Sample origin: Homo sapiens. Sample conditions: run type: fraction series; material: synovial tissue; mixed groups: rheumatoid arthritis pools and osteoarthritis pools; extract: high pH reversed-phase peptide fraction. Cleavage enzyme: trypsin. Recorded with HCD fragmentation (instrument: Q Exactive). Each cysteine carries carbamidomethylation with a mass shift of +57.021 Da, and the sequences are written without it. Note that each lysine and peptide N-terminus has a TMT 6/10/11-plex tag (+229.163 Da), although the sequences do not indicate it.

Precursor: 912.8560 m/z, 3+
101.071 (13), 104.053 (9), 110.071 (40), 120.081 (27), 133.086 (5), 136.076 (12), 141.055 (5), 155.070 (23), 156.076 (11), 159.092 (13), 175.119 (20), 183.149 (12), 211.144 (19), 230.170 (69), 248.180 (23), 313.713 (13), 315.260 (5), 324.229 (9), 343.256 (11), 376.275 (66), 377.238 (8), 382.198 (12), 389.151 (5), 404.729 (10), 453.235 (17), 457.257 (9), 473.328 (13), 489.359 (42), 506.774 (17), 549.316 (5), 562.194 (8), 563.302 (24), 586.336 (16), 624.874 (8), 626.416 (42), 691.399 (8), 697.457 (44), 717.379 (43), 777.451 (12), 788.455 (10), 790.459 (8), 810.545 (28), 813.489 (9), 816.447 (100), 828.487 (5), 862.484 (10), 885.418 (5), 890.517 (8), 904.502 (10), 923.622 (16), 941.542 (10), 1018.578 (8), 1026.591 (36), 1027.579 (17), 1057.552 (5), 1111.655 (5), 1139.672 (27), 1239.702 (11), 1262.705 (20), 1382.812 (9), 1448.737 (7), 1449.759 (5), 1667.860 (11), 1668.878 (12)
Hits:
1. LNEMVPLISQACDLLLAHLK | 99%
Mods: only the fixed ones | Chemical formula: C117[13C]8H212N28[15N]2O33S2 | Calculated mass: 2735.5484 Da | Error: -0.8 ppm | Bonds covered: 13 of 19 | Protein match: Thromboxane-A synthase (TBXAS1, P24557) | Position in protein: 148-167 | Protein's organism: Homo sapiens
Matched peaks: 376.275 (y1), 489.359 (y2), 626.416 (y3), 313.713 (y3 2+), 697.457 (y4), 810.545 (y5), 923.622 (y6), 1382.812 (y10), 343.256 (b1), 586.336 (b3), 717.379 (b4), 816.447 (b5), 1026.591 (b7), 1139.672 (b8), 315.260 (a1), 788.455 (a5), 183.149 (int. PL-CO), 211.144 (int. PL), 324.229 (int. PLI), 389.151 (int. CDL), 101.071 (imm(Q)), 104.053 (imm(M)), 110.071 (imm(H)), 230.170 (tag ion)